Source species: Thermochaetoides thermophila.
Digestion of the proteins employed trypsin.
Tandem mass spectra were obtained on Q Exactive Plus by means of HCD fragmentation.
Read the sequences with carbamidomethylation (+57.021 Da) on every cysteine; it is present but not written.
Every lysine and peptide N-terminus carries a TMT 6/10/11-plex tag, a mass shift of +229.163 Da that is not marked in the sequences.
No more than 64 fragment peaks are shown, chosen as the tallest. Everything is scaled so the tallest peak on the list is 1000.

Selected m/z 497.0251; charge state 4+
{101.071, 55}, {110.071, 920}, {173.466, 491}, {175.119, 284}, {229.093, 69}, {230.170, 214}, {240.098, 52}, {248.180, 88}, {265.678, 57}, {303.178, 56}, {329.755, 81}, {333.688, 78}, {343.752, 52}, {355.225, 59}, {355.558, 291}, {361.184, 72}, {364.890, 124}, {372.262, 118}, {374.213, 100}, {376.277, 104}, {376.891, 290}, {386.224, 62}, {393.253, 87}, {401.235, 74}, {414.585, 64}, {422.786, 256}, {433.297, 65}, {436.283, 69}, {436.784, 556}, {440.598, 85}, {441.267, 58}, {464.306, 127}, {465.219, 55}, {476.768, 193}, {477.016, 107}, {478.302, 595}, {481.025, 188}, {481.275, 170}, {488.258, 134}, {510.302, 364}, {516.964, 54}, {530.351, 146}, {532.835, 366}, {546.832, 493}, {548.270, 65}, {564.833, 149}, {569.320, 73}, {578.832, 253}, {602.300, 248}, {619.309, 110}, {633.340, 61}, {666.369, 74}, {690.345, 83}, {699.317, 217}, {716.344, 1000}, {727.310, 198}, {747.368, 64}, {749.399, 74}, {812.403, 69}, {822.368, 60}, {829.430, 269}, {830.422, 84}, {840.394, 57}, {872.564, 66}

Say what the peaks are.
175.119 → y1 +R
303.178 → y2 +Q
374.213 → y3 +A
488.258 → y4 +N
602.300 → y5 +N
716.344 → y6 +N
829.430 → y7 +I
343.752 → b2^2+ +KV
372.262 → b3^2+ +G
872.564 → b4 +E
436.784 → b4^2+
510.302 → b5^2+ +M(+15.99)
578.832 → b6^2+ +H
386.224 → b6^3+
699.317 → y6-NH3
812.403 → y7-NH3
481.025 → precursor-CH4SO^4+
229.093 → internal-NN
101.071 → immonium Q
110.071 → immonium H
230.170 → whole tag
481.275 → precursor-CH4SO^4+ iso1

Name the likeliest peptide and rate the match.
KVGEM(+15.99)HINNNAQR
Estimated confidence: firm

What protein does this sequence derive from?
Uncharacterized protein (CTHT_0001800, G0RZ59, Chaetomium thermophilum), residues 409 to 421.

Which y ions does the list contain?
y1, y2, y3, y4, y5, y6 and y7.

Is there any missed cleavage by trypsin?
1, namely after K1.

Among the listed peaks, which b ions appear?
b2, b3, b4, b5 and b6.